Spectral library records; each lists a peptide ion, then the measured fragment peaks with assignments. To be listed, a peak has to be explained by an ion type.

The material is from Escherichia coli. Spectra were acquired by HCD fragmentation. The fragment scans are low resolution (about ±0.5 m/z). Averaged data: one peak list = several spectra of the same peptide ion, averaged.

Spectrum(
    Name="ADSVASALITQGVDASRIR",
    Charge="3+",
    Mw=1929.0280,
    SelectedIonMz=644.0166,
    data={
    159.0: (1199, "a2"),
    175.1: (738, "y1"),
    187.0: (997, "b2"),
    256.1: (918, "b3-H2O"),
    274.1: (776, "b3"),
    288.1: (401, "y2"),
    373.2: (465, "b4"),
    602.4: (1209, "y5 or b7"),
    608.5: (1141, "y11 2+"),
    665.1: (1881, "y12 2+ or b14 2+"),
    700.5: (1576, "y13 2+ or b15 2+"),
    715.5: (869, "b8"),
    717.5: (399, "y6"),
    744.2: (5215, "y14 2+ or b16 2+"),
    779.7: (10000, "y15 2+"),
    816.5: (320, "y7"),
    829.4: (2249, "y16 2+"),
    872.8: (1934, "y17 2+"),
    1057.6: (432, "b11")
}
)
P(correct): 99%